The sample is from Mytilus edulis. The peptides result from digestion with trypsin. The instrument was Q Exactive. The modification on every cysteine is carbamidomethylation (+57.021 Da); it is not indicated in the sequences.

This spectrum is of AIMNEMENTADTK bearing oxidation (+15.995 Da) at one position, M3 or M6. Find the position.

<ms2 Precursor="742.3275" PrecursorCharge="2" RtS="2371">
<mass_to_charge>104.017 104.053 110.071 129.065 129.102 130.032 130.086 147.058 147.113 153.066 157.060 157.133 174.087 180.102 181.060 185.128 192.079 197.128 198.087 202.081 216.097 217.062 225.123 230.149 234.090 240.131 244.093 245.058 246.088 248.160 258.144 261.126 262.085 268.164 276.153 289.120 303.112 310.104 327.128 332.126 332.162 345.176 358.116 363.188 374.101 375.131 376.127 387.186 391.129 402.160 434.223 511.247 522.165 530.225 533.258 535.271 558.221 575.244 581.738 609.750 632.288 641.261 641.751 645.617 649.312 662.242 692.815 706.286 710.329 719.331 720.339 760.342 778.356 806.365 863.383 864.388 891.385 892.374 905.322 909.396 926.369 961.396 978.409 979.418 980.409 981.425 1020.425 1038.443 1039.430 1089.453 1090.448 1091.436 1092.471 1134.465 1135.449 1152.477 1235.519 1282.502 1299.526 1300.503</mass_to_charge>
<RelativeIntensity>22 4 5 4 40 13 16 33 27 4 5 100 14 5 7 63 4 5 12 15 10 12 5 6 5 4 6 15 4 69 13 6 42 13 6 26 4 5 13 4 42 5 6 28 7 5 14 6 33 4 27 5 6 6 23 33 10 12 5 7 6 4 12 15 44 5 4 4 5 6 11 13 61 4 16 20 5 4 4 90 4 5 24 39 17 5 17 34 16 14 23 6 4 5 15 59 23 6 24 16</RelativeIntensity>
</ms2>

site: M3 | peptide: AIM(ox)NEMENTADTK. Fits M3, not M6: b3 at 332.162, y8 at 909.396 and y10 at 1152.477.

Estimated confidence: very strong
Peaks accounted for:
104.053,imm M
129.102,y1-H2O
130.086,y1-NH3
147.113,y1
157.133,a2
185.128,b2
198.087,int(NT-H2O)
216.097,int(NT)
230.149,y2-H2O
234.090,int(M(ox)N-CO)
244.093,int(NE)
248.160,y2
261.126,int(IM(ox))
262.085,int(M(ox)N)
268.164,b3-CH4SO
332.162,b3
345.176,y3-H2O
363.188,y3
375.131,int(NEM)
391.129,int(M(ox)NE)
402.160,int(NTAD)
434.223,y4
511.247,b5-CH4SO
522.165,int(M(ox)NEM)
535.271,y5
558.221,b5-NH3
575.244,b5
632.288,y6-NH3
641.261,y11-H2O++
641.751,y11-NH3++
649.312,y6
706.286,b6
760.342,y7-H2O
778.356,y7
891.385,y8-H2O
892.374,y8-NH3
909.396,y8
1020.425,y9-H2O
1038.443,y9
1134.465,y10-H2O
1135.449,y10-NH3
1152.477,y10
1235.519,y11-CH4SO
1282.502,y11-NH3
1299.526,y11